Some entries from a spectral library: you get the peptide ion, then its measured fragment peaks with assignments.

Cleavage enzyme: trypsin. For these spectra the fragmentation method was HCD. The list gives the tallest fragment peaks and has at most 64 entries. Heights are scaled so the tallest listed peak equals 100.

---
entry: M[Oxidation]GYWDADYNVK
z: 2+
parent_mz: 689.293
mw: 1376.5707
m_z: [120.081, 129.102, 130.066, 130.086, 136.076, 141.066, 147.113, 159.092, 175.119, 177.069, 183.113, 186.124, 191.082, 201.123, 205.064, 228.135, 231.077, 246.182, 251.103, 260.197, 276.099, 276.135, 278.114, 286.118, 302.102, 304.129, 311.173, 327.203, 328.205, 329.182, 340.132, 343.195, 360.225, 361.245, 362.248, 368.128, 393.140, 410.240, 411.242, 424.256, 425.259, 428.250, 429.254, 460.313, 461.316, 464.178, 465.166, 488.180, 523.288, 524.329, 542.343, 579.203, 638.317, 651.242, 670.444, 678.271, 709.353, 824.379, 864.347, 993.436, 1010.459, 1173.522, 1230.547, 1240.526]
y: [9.0, 32.2, 11.2, 15.7, 100.0, 13.4, 33.9, 26.9, 7.8, 25.2, 6.0, 5.6, 5.9, 5.4, 64.3, 25.7, 10.8, 12.3, 5.0, 9.2, 13.9, 17.5, 12.0, 4.9, 8.5, 33.2, 4.9, 7.4, 8.2, 6.6, 13.7, 7.8, 20.1, 20.8, 23.6, 72.8, 6.4, 7.4, 10.8, 7.5, 16.5, 9.4, 16.5, 6.8, 13.2, 6.3, 8.2, 6.6, 29.9, 11.5, 5.8, 7.8, 14.1, 5.6, 6.2, 8.2, 31.8, 54.4, 5.3, 6.0, 61.8, 7.6, 10.2, 5.6]
annotation: [null, "y1-H2O", null, "y1-NH3", "Y immonium", "b2-CH4SO", "y1", "W immonium", null, "a2", null, null, null, null, "b2", null, null, "y2", null, null, null, null, "int. YN", null, null, "b3-CH4SO", null, null, null, null, "a3", "y3-NH3", "y3", null, null, "b3", "int. DYN", null, null, null, null, null, null, null, null, "int. ADYN", "int. DADY", "int. WDAD", "y4", null, null, null, "y5", null, null, null, "y6", "y7", null, "y8-NH3", "y8", "y9", "y10", null]
Posterior probability: 0.99

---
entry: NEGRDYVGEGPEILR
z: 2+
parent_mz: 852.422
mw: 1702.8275
m_z: [129.102, 136.075, 138.055, 158.093, 166.061, 175.119, 216.098, 219.080, 227.101, 244.092, 271.175, 284.124, 288.202, 329.123, 332.164, 400.162, 401.285, 423.163, 447.188, 457.214, 475.223, 555.208, 560.274, 572.242, 627.386, 652.270, 684.403, 730.877, 735.307, 737.408, 787.938, 789.454, 795.423, 806.381, 813.433, 819.934, 831.406, 834.370, 834.907, 843.428, 843.907, 870.466, 891.390, 969.534, 970.554, 992.435, 1003.419, 1020.435, 1037.522, 1060.458, 1077.460, 1101.511, 1132.598, 1136.585, 1201.597, 1229.621, 1247.626, 1275.554, 1303.556, 1416.646, 1443.708, 1501.724, 1529.723, 1547.720]
y: [6.9, 9.4, 5.3, 5.7, 5.1, 62.6, 7.5, 9.1, 5.7, 11.5, 8.8, 6.1, 7.4, 5.1, 5.3, 5.1, 18.7, 4.9, 7.0, 10.0, 9.4, 6.3, 4.8, 28.0, 6.5, 6.4, 54.3, 89.2, 7.1, 5.5, 7.7, 22.7, 6.1, 5.4, 7.2, 12.9, 7.6, 18.3, 16.7, 20.5, 100.0, 39.5, 5.7, 16.9, 6.2, 7.4, 5.4, 45.3, 6.1, 4.9, 15.9, 5.9, 28.8, 5.0, 5.9, 5.9, 22.3, 5.0, 31.5, 9.6, 9.9, 12.4, 19.0, 7.1]
annotation: [null, "Y immonium", null, "y1-NH3", null, "y1", "a2", null, "int. PE", "b2", "y2-NH3", "int. EGP", "y2", null, null, null, "y3", null, null, "b4", null, null, null, "b5", "y5", null, "y6", "y13++", "b6", null, null, null, null, "a7", null, null, null, "b7", null, null, "p-NH3++", "y8", "b8", "y9", null, "a9", "b9-NH3", "b9", null, null, "b10", null, "y10", null, null, "y11-H2O", "y11", "a12", "b12", "b13", "y13-NH3", "a14", "b14", null]
Posterior probability: 0.99

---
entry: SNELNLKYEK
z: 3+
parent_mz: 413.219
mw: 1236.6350
m_z: [120.081, 129.102, 130.086, 131.082, 136.076, 147.113, 157.061, 157.134, 174.088, 175.119, 185.056, 197.128, 199.072, 200.139, 202.082, 214.086, 215.139, 216.099, 223.155, 225.123, 226.083, 228.135, 232.141, 242.187, 244.093, 251.150, 253.118, 258.144, 262.130, 276.155, 280.140, 294.145, 312.157, 325.146, 333.662, 339.142, 339.650, 342.183, 347.658, 353.141, 357.173, 360.188, 361.657, 362.148, 377.703, 382.634, 397.723, 405.670, 426.248, 439.218, 442.278, 454.269, 509.783, 519.290, 529.311, 530.311, 546.299, 566.293, 567.309, 613.352, 680.399, 683.360, 777.423, 794.445]
y: [47.8, 100.0, 47.8, 9.5, 36.6, 59.1, 25.6, 8.1, 7.6, 29.5, 21.2, 15.0, 8.0, 11.3, 19.6, 38.0, 23.2, 8.9, 10.9, 10.6, 7.3, 14.8, 8.7, 7.6, 10.5, 8.2, 14.8, 13.3, 7.2, 11.9, 7.0, 13.4, 9.2, 13.8, 7.6, 32.6, 8.8, 47.9, 39.5, 16.3, 8.2, 8.0, 10.4, 13.6, 7.9, 8.8, 23.9, 7.8, 8.0, 41.8, 10.9, 13.2, 17.3, 8.5, 27.3, 30.6, 47.3, 9.3, 38.0, 8.0, 21.4, 9.4, 11.4, 30.1]
annotation: [null, "y1-H2O", "y1-NH3", null, "Y immonium", "y1", null, null, "a2", null, "b2-NH3", null, null, null, "b2", null, null, null, null, null, null, null, null, null, null, null, null, "y2-H2O", null, "y2", null, null, null, null, null, null, null, null, null, null, null, null, null, null, null, null, "y6++", null, null, "y3", null, "y7++", "y8-H2O++", "int. NLKY", null, null, null, null, "y4", null, "y5", null, "y6-NH3", "y6"]
Posterior probability: 0.99